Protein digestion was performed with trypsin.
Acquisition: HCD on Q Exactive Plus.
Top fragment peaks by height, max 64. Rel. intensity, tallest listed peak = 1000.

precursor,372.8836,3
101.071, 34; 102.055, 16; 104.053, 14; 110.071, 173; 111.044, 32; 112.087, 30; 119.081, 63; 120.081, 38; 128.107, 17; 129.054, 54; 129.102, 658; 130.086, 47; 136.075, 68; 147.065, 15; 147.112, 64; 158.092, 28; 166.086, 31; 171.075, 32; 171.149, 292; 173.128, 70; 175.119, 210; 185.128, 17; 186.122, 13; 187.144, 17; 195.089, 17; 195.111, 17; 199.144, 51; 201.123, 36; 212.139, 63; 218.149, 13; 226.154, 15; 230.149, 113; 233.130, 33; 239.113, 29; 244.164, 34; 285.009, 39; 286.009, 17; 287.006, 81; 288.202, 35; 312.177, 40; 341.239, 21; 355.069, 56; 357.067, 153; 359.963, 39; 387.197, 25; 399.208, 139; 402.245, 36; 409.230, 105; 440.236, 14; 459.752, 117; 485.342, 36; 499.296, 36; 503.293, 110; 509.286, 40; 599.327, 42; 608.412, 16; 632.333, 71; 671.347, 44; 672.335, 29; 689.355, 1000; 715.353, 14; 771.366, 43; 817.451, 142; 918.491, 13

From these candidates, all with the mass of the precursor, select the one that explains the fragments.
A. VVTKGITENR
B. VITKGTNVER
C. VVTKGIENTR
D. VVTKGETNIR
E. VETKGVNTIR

D

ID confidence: firm, 99%
Fragment ions: 102.055 (imm E); 112.087 (imm R-NH3); 158.092 (y1-NH3); 171.149 (a2); 173.128 (int. VT-CO); 175.119 (y1); 186.122 (int. KG); 199.144 (b2); 201.123 (int. VT); 212.139 (int. TK-H2O); 230.149 (int. TK); 288.202 (y2); 402.245 (y3); 409.230 (y7++); 459.752 (y8++); 503.293 (y4); 509.286 (y9++); 632.333 (y5); 671.347 (y6-H2O); 672.335 (y6-NH3); 689.355 (y6); 817.451 (y7); 918.491 (y8)